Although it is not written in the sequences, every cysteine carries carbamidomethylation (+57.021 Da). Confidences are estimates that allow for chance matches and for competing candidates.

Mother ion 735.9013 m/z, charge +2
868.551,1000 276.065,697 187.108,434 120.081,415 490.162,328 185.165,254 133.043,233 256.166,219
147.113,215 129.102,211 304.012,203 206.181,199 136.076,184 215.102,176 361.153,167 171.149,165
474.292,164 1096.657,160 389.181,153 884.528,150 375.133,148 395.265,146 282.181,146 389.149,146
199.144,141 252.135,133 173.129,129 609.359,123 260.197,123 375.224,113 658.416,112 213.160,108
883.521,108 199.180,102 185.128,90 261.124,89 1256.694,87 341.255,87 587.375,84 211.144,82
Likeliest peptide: DVCDIPLAIVDLK, probability 0.99
Chemical formula: C65H111N15O21S; Monoisotopic mass: 1469.7800 Da; From protein: Tudor domain-containing protein 6 (TDRD6, O60522); Species: Homo sapiens; Measured neutral mass: 1469.788 Da
Peaks accounted for: y1-H2O at 129.102, immonium C(cam) at 133.043, y1 at 147.113, a2 at 187.108, b2 at 215.102, y2 at 260.197, internal PLA at 282.181, b3 at 375.133, y3 at 375.224, internal CDI at 389.149, internal IPLA at 395.265, y4 at 474.292, b4 at 490.162, y5 at 587.375, internal PLAIVD at 609.359, y6 at 658.416, y8 at 868.551, y10 at 1096.657, y11 at 1256.694

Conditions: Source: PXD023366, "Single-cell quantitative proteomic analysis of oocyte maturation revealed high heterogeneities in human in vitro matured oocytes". The biological source of the sample is Homo sapiens. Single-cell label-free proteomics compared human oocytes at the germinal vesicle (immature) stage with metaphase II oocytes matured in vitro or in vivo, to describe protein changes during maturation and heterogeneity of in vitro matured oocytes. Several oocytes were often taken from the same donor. Single oocytes lysed in RapiGest, reduced with DTT, alkylated with iodoacetamide, digested with trypsin, desalted on StageTips; label-free LC-MS/MS on a Q Exactive HF. Recorded for this sample: material: oocyte (single cell); time: metaphase II; treatment: in vitro maturation. Digestion was done with trypsin. The measurements used Q Exactive HF as the mass spectrometer and HCD for fragmentation.